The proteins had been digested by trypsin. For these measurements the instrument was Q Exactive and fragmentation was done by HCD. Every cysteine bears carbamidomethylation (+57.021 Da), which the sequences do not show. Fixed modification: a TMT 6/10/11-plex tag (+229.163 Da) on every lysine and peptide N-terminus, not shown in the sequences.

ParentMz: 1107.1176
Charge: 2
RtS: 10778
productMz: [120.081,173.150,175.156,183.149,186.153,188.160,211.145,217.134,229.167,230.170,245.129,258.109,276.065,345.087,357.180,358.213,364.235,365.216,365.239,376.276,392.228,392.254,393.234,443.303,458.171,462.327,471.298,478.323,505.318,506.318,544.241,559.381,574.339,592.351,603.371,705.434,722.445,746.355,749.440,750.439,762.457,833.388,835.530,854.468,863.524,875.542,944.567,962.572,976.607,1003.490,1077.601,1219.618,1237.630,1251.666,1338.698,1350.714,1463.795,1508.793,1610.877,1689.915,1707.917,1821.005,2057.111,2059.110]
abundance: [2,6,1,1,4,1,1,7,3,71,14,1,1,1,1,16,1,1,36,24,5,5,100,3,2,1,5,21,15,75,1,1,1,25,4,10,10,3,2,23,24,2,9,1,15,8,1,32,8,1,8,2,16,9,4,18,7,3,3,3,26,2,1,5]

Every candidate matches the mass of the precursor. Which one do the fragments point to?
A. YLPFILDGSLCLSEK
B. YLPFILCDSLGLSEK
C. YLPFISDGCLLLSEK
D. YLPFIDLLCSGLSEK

Option B, YLPFILCDSLGLSEK. Matched b and y ions by option: 18 for A, 24 for B, 16 for C and 17 for D.

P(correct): 99%
Ions assigned: 120.081 -> imm(F); 183.149 -> internal-LP-28; 211.145 -> internal-LP; 217.134 -> internal-PF-28; 230.170 -> tag ion; 245.129 -> internal-PF; 276.065 -> internal-CD; 358.213 -> internal-LPF; 365.239 -> a1; 376.276 -> y1; 393.234 -> b1; 471.298 -> internal-LPFI; 478.323 -> a2; 505.318 -> y2; 506.318 -> b2; 574.339 -> y3-18; 592.351 -> y3; 603.371 -> b3; 705.434 -> y4; 722.445 -> a4; 746.355 -> internal-PFILCD; 750.439 -> b4; 762.457 -> y5; 835.530 -> a5; 854.468 -> y13^2; 863.524 -> b5; 875.542 -> y6; 944.567 -> y7-18; 962.572 -> y7; 976.607 -> b6; 1077.601 -> y8; 1219.618 -> y9-18; 1237.630 -> y9; 1251.666 -> b8; 1338.698 -> b9; 1350.714 -> y10; 1463.795 -> y11; 1508.793 -> b11; 1610.877 -> y12; 1689.915 -> y13-18; 1707.917 -> y13; 1821.005 -> y14